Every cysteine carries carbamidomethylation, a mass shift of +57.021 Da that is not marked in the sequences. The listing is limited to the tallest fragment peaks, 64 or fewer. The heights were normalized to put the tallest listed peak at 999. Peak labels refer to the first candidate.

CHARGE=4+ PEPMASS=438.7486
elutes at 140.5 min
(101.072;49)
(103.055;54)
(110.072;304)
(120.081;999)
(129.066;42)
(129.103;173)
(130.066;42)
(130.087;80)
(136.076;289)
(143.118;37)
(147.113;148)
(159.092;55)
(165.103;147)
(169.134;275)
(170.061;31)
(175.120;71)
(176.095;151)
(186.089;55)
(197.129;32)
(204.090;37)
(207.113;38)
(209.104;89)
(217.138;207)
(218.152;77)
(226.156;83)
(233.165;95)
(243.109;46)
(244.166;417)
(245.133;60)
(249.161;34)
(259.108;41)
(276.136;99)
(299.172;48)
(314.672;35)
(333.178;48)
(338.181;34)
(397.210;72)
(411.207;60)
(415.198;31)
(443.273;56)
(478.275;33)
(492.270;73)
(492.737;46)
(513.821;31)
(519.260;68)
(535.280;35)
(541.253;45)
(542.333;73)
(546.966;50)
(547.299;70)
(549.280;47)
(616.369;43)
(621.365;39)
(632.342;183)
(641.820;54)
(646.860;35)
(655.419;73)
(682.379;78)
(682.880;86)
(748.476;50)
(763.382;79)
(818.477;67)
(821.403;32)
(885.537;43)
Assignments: y1 +K at 147.113 | y2 +P at 244.166 | y5 +ANL at 542.333 | y6 +L at 655.419 | y7 +Y at 818.477 | y8^2 +H at 478.275 | y11^2 +HSL at 646.860 | y12^2 +A at 682.379 | y14^3 +FQ at 546.966 | b9^2 at 549.280 | y1-H2O at 129.103 | y1-NH3 at 130.087 | y2-H2O at 226.156 | b11-H2O^2 at 632.342 | a2 at 233.165 | AN internal at 186.089 | AH internal at 209.104 | FQ internal at 276.136 | LAN internal at 299.172 | HSL internal at 338.181 | Q immonium at 101.072 | H immonium at 110.072 | F immonium at 120.081 | Y immonium at 136.076 | y14^3 isotope at 547.299 | y12^2 isotope at 682.880
Possible identities:
  IFQAHSLHYLANLPK (confidence 0.99)
PTMs: none | Theoretical neutral mass: 1750.9519 Da | Cleavages seen: 9 of 14 | From protein: WD repeat-containing protein 62 (WDR62, O43379) | Residues: 319-333 | Measured neutral mass: 1750.965 Da | Order not shown by the fragments: F2-Q3, H5-L7, A11-L13

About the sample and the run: The sample material stems from Homo sapiens. Conditions of this sample: material: cell line; strain: IGROV1. The enzyme used for digestion was trypsin. Peptides were fragmented with HCD.